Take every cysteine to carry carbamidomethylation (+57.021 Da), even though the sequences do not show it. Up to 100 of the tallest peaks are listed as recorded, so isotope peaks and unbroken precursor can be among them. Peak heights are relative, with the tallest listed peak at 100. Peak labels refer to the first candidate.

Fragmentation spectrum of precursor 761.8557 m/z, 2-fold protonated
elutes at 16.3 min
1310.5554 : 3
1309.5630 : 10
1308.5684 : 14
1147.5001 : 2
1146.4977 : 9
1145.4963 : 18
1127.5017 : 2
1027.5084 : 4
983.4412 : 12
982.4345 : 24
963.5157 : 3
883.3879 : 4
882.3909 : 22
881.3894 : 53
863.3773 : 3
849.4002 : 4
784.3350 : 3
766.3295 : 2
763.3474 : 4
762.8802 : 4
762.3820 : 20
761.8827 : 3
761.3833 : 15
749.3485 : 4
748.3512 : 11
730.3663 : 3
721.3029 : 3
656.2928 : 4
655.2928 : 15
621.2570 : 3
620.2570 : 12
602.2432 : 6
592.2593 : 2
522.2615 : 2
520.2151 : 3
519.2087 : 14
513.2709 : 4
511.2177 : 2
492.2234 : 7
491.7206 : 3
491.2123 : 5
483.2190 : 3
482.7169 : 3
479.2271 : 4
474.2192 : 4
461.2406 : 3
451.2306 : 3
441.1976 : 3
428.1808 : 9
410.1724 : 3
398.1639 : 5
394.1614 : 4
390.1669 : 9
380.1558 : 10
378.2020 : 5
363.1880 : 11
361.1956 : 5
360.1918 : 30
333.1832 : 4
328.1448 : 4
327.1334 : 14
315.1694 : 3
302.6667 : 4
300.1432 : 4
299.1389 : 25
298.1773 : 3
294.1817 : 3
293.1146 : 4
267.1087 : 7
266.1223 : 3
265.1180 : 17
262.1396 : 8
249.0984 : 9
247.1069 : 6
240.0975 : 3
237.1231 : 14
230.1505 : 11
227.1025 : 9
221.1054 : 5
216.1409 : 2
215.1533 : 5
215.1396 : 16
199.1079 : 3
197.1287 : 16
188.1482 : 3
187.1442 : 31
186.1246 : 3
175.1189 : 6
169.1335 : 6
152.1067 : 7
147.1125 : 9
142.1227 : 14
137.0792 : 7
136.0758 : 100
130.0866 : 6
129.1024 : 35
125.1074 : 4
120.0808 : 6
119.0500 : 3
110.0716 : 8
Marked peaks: 262.1396 y2, 363.1880 y3, 655.2928 y5, 784.3350 y6, 881.3894 y7, 441.1976 y7++, 982.4345 y8, 491.7206 y8++, 1145.4963 y9, 1308.5684 y10, 215.1396 b2, 378.2020 b3, 474.2192 y4-H2O, 766.3295 y6-H2O, 863.3773 y7-H2O, 482.7169 y8-H2O++, 197.1287 b2-H2O, 360.1918 b3-H2O, 187.1442 a2, 199.1079 internal TP, 227.1025 internal PE, 230.1505 internal TK, 237.1231 internal TY-CO, 247.1069 internal TY-H2O, 265.1180 internal TY, 293.1146 internal EY, 299.1389 internal YY-CO, 327.1334 internal YY, 390.1669 internal PEY, 394.1614 internal YET, 410.1724 internal TYY-H2O, 428.1808 internal TYY, 491.2123 internal YTPE, 519.2087 internal PEYE, 620.2570 internal PEYET, 748.3512 internal PEYETK, 136.0758 imm(Y), 137.0792 imm(Y) 13C, 188.1482 a2 13C, 216.1409 b2 13C, 266.1223 internal TY 13C, 300.1432 internal YY-CO 13C, 361.1956 b3-H2O 13C, 483.2190 y8-H2O++ 13C, 520.2151 internal PEYE 13C, 621.2570 internal PEYET 13C, 656.2928 y5 13C, 749.3485 internal PEYETK 13C, 882.3909 y7 13C, 883.3879 y7 13C2, 983.4412 y8 13C, 1146.4977 y9 13C, 1147.5001 y9 13C2, 1309.5630 y10 13C, 1310.5554 y10 13C2
Peptide call: LTYYTPEYETKD (0.99)
Molecular formula: C70H99N13O25
Theoretical neutral mass: 1521.6875 Da
Precursor mass error: +6.1 ppm
Intensity explained: 70%
Bond coverage: 8 of 11
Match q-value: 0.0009
Order not fixed by the main ion series: L1-T2, Y8-E9, K11-D12

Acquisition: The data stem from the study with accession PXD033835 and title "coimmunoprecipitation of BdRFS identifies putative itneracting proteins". The sample was obtained from Brachypodium distachyon. Experimental condition: material: leaf; health: healthy; extract: co-immunoprecipitation eluate, in-gel trypsin digest. Proteins were cut into peptides with trypsin. Instrument = Q Exactive HF; fragmentation = HCD.